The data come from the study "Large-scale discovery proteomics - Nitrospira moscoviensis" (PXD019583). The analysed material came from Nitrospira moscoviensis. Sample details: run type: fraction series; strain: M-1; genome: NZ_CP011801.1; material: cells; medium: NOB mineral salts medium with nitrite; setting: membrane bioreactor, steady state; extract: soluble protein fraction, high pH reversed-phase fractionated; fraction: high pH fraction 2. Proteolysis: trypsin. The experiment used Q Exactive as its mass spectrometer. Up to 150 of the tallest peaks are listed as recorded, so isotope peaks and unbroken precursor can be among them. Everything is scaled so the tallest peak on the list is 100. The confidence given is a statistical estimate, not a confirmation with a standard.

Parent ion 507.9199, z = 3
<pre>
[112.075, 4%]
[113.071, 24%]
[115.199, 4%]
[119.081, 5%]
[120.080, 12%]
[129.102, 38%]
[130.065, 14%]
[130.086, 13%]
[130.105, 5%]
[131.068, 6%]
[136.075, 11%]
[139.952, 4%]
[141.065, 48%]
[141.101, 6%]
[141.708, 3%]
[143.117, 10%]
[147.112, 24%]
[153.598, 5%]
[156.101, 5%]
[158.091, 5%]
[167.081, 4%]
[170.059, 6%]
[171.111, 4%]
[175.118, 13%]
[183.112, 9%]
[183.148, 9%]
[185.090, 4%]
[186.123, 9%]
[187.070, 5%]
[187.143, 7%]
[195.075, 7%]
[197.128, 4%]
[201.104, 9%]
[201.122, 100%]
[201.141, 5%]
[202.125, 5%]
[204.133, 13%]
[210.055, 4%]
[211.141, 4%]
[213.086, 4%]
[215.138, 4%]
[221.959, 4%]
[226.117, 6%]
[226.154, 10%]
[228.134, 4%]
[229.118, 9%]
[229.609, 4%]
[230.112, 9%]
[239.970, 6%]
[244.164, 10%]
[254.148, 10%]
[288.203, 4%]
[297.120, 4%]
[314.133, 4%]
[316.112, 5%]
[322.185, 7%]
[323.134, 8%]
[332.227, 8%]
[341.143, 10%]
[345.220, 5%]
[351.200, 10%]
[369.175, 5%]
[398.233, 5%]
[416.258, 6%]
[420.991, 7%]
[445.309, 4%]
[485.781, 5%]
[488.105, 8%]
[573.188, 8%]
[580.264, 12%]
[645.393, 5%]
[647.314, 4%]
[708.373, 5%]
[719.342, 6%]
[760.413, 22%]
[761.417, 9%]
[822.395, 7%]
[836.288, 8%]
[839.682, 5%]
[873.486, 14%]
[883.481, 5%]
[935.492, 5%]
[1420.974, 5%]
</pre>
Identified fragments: 120.080 (imm F), 129.102 (y1-H2O), 130.086 (y1-NH3), 130.105 (y1-H2O isotope), 147.112 (y1), 186.123 (y2-H2O), 201.122 (a2), 202.125 (a2 isotope), 204.133 (y2), 229.118 (b2), 351.200 (y3), 580.264 (y6), 647.314 (y12++), 708.373 (y7), 822.395 (y8), 935.492 (y9)
Interpretation: DLETQINKGGDFGK
Reliability: confident
Modifications: none | Formula: C65H104N18O24 | Mass error: -6.0 ppm | Intensity explained: 35% | Bond coverage: 8 of 13 | Observed mass: 1520.738 Da | Order taken from the database: D1-L2, E3-Q5, G9-D11